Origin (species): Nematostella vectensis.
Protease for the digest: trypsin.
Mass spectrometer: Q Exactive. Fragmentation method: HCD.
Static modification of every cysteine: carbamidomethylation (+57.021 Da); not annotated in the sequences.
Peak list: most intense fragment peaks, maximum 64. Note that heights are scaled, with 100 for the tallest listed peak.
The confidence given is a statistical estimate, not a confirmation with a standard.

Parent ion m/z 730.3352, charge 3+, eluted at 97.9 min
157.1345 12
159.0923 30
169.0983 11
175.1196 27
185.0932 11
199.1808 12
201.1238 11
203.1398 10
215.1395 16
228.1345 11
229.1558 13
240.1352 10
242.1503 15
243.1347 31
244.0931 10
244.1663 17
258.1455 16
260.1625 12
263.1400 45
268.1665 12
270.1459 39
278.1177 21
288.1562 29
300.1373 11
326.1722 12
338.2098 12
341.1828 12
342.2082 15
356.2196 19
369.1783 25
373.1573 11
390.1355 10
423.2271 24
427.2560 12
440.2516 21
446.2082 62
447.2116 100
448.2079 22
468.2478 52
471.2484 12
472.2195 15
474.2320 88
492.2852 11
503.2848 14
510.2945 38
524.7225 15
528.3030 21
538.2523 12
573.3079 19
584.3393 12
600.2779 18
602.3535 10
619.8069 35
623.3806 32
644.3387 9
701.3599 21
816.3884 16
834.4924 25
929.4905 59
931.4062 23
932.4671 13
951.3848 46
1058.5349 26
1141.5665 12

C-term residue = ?
Arginine, R.

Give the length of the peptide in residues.
20 residues.

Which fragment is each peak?
mz,ion
159.0923,imm W
175.1196,y1
185.0932,b2
228.1345,internal GAV
244.0931,internal DGA
268.1665,internal AVP
326.1722,internal PLD
423.2271,internal DPPL
474.2320,y4
538.2523,internal PPLDD
619.8069,y12(2+)
644.3387,y6
701.3599,y7
816.3884,y8
951.3848,b8

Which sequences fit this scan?
SPWSNTYDPPLDDGAVPSDR - 0.99

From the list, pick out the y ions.
y1, y4, y6, y7, y8 and y12.